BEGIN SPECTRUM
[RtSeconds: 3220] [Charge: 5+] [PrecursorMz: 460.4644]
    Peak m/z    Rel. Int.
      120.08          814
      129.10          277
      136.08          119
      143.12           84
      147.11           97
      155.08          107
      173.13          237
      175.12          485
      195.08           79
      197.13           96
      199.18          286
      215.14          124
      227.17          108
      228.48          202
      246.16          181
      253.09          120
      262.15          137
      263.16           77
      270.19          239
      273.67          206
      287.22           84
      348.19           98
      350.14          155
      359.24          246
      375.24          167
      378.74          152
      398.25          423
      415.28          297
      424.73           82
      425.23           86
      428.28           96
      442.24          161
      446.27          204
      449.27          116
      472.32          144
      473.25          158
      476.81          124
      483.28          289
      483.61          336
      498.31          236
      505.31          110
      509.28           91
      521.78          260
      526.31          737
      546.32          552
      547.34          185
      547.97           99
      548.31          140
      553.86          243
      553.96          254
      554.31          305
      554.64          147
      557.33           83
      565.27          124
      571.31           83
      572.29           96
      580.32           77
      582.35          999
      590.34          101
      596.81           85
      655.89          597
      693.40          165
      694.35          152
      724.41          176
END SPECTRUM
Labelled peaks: 120.08 imm(F); 175.12 y1; 270.19 b2; 350.14 int. PDH; 378.74 y6²⁺; 398.25 b3; 428.28 y7²⁺; 476.81 y8²⁺; 483.28 y13³⁺; 483.61 y13³⁺ M+1; 498.31 a4; 505.31 y9²⁺; 509.28 b4-NH3; 526.31 b4; 582.35 y11²⁺; 596.81 b10²⁺; 655.89 y12²⁺; 724.41 y13²⁺
Candidate: RIQQLPDHFGPGPVNVVLRR (near certain)
Matched intensity: 45%; Backbone bonds with an ion: 12 of 19; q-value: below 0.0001; Protein match: Sex comb on midleg-like protein 2 (SCML2, Q9UQR0); Protein positions: 375-394; Taxon: Homo sapiens; Residues the ladder does not order: R1-I2, L5-D7, N15-R19

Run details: Sample organism: Homo sapiens. Experimental condition: strain: HEK-293T; material: nuclear extract; extract: mNeonGreen-Trap immunoprecipitation. The digesting enzyme was trypsin. Acquisition: HCD on Orbitrap Exploris 480.